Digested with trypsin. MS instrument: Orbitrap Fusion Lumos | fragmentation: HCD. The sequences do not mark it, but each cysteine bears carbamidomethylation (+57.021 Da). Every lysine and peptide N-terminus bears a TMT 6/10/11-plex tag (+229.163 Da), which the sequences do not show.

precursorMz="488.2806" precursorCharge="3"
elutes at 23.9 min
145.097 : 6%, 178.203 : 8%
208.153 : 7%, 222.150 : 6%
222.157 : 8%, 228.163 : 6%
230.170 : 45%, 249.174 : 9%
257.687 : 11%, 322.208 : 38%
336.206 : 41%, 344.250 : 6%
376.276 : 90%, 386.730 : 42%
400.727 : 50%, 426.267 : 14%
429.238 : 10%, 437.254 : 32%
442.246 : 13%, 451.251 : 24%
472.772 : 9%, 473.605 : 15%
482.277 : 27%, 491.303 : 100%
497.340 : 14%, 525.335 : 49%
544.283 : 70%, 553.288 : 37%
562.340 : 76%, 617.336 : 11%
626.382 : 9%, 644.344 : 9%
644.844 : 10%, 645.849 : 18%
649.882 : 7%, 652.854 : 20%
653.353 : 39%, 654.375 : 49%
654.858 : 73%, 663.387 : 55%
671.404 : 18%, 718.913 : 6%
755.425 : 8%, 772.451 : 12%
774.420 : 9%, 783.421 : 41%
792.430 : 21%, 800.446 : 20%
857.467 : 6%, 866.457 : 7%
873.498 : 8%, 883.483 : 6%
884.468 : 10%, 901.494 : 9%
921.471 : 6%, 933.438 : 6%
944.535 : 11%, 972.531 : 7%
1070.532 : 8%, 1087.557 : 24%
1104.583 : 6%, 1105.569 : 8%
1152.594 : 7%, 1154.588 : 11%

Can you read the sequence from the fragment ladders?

A neutral mass of 1461.820 Da follows from the precursor at m/z 488.2806 with charge 3+.

y ladder, starting at 19.018 for water plus a proton, read from the C-terminus:
y1 376.276: +357.258 = K(+229.16)
y2 491.303: +115.027 = D
y3 562.340: +71.037 = A
y4 663.387: +101.047 = T
y5 792.430: +129.043 = E
y6 921.471: +129.041 = E
Step from the final y ion to the whole peptide (MH+): 541.36 = perhaps R + R, after taking off the terminal +229.16

b ions: N-terminus first, starting mass one proton (1.007):
b? 671.404: +670.397 = an unread stretch
b? 800.446: +129.042 = E
b? 901.494: +101.048 = T
b? 972.531: +71.037 = A
b? 1087.557: +115.026 = D
MH+ - H2O - last b ion: 357.26 = K(+229.16)

From these steps alone: <gap 541.36>EETADK.

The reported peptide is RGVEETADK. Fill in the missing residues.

Gap 541.36 -> (+229.16)-RGV (541.354)
The whole peptide comes to 1461.819 Da, against 1461.820 measured.

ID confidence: high
Peak labels:
m/z 376.276: y1
m/z 491.303: y2
m/z 562.340: y3
m/z 663.387: y4
m/z 792.430: y5
m/z 921.471: y6
m/z 222.150: b2++
m/z 671.404: b4
m/z 336.206: b4++
m/z 800.446: b5
m/z 400.727: b5++
m/z 901.494: b6
m/z 451.251: b6++
m/z 972.531: b7
m/z 1087.557: b8
m/z 544.283: b8++
m/z 774.420: y5-H2O
m/z 426.267: b2-NH3
m/z 525.335: b3-NH3
m/z 654.375: b4-NH3
m/z 783.421: b5-NH3
m/z 883.483: b6-H2O
m/z 884.468: b6-NH3
m/z 442.246: b6-H2O++
m/z 1070.532: b8-NH3
m/z 772.451: a5
m/z 873.498: a6
m/z 944.535: a7
m/z 482.277: precursor-H2O+++
m/z 230.170: cleaved tag